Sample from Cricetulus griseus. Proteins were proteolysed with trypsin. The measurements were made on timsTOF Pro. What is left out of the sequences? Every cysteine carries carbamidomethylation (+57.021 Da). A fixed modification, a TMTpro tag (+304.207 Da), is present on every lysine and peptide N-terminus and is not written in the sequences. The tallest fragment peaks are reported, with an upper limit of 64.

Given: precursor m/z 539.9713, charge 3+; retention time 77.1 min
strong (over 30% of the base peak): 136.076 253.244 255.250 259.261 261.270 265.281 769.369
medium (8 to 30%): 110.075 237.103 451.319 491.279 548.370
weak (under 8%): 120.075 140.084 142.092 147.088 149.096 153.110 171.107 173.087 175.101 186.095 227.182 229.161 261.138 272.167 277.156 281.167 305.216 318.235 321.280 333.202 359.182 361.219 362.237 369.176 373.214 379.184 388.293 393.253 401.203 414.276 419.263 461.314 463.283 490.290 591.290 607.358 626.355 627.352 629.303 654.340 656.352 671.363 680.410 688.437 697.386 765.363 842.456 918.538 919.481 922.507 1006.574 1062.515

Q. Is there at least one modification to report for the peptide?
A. None to report.

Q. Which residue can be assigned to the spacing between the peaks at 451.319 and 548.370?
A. The gap equals 97.051 and corresponds to proline (P), which has a residue mass of 97.053.

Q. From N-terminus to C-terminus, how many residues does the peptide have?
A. Its length is 9 residues.

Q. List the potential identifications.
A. GEYDVTTPK [high]

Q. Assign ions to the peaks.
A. {"Y immonium": 136.076, "whole tag": 305.216, "b1": 362.237, "y1": 451.319, "a2": 463.283, "b2": 491.279, "y2": 548.370, "b3": 654.340, "b4": 769.369}

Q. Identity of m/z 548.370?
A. What appears at m/z 548.370 is y2, namely the last 2 residues (PK), charge 1+.

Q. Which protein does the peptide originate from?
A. Neuroblast differentiation-associated protein AHNAK isoform X20 (Ahnak, A0A9J7GVT0), residues 715 to 723 (other genes whose proteins hold it: 1).

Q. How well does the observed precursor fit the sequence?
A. The calculated m/z is 539.9708, so the error is +0.9 ppm.

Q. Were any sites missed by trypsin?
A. Missed cleavages: none.